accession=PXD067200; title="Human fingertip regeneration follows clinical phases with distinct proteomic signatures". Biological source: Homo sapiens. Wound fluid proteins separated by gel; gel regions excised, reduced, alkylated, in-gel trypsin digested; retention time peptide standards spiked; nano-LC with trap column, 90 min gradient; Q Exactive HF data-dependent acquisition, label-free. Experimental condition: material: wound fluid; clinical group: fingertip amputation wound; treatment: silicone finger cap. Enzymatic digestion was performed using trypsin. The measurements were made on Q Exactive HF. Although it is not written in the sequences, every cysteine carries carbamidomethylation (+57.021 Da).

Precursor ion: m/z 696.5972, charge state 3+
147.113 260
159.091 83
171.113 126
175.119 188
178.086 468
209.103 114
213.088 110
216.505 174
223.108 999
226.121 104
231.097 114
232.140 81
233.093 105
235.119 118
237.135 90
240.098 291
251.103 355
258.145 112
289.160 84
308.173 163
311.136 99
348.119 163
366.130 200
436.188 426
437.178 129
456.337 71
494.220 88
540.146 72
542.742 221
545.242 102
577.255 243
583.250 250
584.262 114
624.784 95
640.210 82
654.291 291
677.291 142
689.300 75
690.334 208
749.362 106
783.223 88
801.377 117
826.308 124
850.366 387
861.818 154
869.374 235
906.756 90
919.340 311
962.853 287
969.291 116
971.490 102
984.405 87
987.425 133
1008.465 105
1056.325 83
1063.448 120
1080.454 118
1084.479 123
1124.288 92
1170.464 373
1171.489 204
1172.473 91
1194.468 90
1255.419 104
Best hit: YSDASD[Dehydrated]CHGEDSQAFCEK
Confidence: likely, 65%
Runners-up: YSDAS[Dehydrated]DCHGEDSQAFCEK [unlikely, 20%]
Protein match: Alpha-2-macroglobulin (A2M, P01023); Position in protein: 272-289; Neutral mass: 2086.770 Da
Assigned peaks, assuming the first: 147.113 -> y1, 223.108 -> a2, 233.093 -> b2-H2O, 251.103 -> b2, 258.145 -> y2-H2O, 348.119 -> b3-H2O, 366.130 -> b3, 436.188 -> y3, 583.250 -> y4, 654.291 -> y5, 826.308 -> y14^2, 861.818 -> y15^2, 869.374 -> y7, 919.340 -> y16^2, 962.853 -> y17^2, 984.405 -> y8, 1170.464 -> y10